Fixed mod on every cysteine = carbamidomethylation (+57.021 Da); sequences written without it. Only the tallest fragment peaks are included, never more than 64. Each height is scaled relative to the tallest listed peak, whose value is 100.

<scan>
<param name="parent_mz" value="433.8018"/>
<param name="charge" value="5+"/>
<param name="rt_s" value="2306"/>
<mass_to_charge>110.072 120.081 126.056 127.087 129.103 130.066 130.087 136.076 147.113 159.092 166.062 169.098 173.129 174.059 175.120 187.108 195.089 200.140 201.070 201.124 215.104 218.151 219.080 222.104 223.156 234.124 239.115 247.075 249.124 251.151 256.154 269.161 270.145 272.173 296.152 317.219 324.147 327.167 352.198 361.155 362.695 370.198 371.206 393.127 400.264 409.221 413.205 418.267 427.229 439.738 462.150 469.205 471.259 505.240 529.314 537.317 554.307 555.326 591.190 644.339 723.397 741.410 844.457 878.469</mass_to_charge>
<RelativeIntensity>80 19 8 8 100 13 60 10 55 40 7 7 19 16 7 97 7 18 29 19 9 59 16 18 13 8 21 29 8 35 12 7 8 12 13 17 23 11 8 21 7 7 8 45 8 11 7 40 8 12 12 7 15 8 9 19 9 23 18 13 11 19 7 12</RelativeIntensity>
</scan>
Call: ERM[Oxidation]DVCETHLHWHTVAK [strong, 90%]
Molecular formula: C92H141N29O28S2
Calculated monoisotopic mass: 2163.9942 Da
Mass error: -10.0 ppm
Backbone bonds with an ion: 8 of 16
Source protein: Amyloid-beta precursor protein (APP, P05067)
Organism: Homo sapiens
Neutral mass: 2163.973 Da
Order not fixed by the main ion series: E1-V5, C6-L10
Ion assignments: imm H 110.072 | y(1)-H2O+ 129.103 | y(1)-NH3+ 130.087 | y(1)+ 147.113 | imm W 159.092 | y(2)-H2O+ 200.140 | y(2)-NH3+ 201.124 | y(2)+ 218.151 | y(5)-H2O++ 269.161 | y(3)+ 317.219 | b(5)++ 324.147 | internal THL 352.198 | y(6)-NH3++ 362.695 | y(6)++ 371.206 | internal HTVA 409.221 | y(4)+ 418.267 | y(7)++ 439.738 | y(5)-H2O+ 537.317 | y(5)+ 555.326 | y(6)-H2O+ 723.397 | y(6)+ 741.410 | y(7)+ 878.469

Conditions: Taxon: Homo sapiens. Fragmentation was carried out by HCD.